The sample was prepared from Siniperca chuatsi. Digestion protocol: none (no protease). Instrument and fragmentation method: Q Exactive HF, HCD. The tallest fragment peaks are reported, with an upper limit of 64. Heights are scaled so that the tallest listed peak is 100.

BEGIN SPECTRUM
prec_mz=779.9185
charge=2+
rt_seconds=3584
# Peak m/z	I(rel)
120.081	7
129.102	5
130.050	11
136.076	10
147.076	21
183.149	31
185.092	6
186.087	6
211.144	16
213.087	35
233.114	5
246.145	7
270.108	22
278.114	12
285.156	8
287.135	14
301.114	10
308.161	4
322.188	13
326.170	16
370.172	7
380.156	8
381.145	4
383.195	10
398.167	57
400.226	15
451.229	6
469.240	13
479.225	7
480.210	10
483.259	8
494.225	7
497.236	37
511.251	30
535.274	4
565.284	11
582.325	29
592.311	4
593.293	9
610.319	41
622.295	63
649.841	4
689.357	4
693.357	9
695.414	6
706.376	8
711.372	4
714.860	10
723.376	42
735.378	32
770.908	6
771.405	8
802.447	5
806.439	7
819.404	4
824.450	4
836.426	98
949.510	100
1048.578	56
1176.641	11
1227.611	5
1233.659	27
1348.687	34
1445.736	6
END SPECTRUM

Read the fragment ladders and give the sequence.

Given a precursor m/z of 779.9185 and a charge of 2+, the neutral mass equals 1557.822 Da.

y series, C-terminal residue first, counted from water plus a proton (19.018):
y2 322.188: +303.170 = possibly F + R
y3 451.229: +129.041 = E
y5 622.295: +171.066 = possibly G + N
y6 735.378: +113.083 = L/I
y7 836.426: +101.048 = T
y8 949.510: +113.084 = L/I
y9 1048.578: +99.068 = V
y10 1176.641: +128.063 = Q
y11 1233.659: +57.018 = G
y12 1348.687: +115.028 = D
y13 1445.736: +97.049 = P
Delta (MH+ - last y): 113.09 = L/I

b ladder, read from the N-terminal end, beginning with a proton (1.007):
b2 211.144: +210.137 = possibly L/I + P
b3 326.170: +115.026 = D
b4 383.195: +57.025 = G
b5 511.251: +128.056 = Q
b6 610.319: +99.068 = V
b8 824.450: +214.131 = possibly L/I + T

That gives LPDGQVLTL[gap 171.066]E[gap 303.170]; these steps do not settle the rest. Each L may be isoleucine.

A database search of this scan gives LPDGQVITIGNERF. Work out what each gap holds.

Gap 171.066 -> GN (171.064)
Gap 303.170 -> RF (303.170)
Calculated mass 1557.815 Da; observed 1557.822 Da.

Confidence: 0.99
Peak assignments:
- y2, 322.188
- y3, 451.229
- y5, 622.295
- y6, 735.378
- y7, 836.426
- y8, 949.510
- y9, 1048.578
- y10, 1176.641
- y11, 1233.659
- y12, 1348.687
- y13, 1445.736
- y13++, 723.376
- b2, 211.144
- b3, 326.170
- b4, 383.195
- b5, 511.251
- b6, 610.319
- b8, 824.450
- y7-NH3, 819.404
- y13-NH3++, 714.860
- b3-H2O, 308.161
- b5-NH3, 494.225
- b6-H2O, 592.311
- b6-NH3, 593.293
- b7-NH3, 706.376
- b8-H2O, 806.439
- a2, 183.149
- a5, 483.259
- a6, 582.325
- parent-H2O++, 770.908
- parent-NH3++, 771.405
- PD-CO internal, 185.092
- GQ internal, 186.087
- PD internal, 213.087
- PDG internal, 270.108
- GQV internal, 285.156
- DGQ internal, 301.114
- PDGQ internal, 398.167
- PDGQV internal, 497.236
- Imm-F, 120.081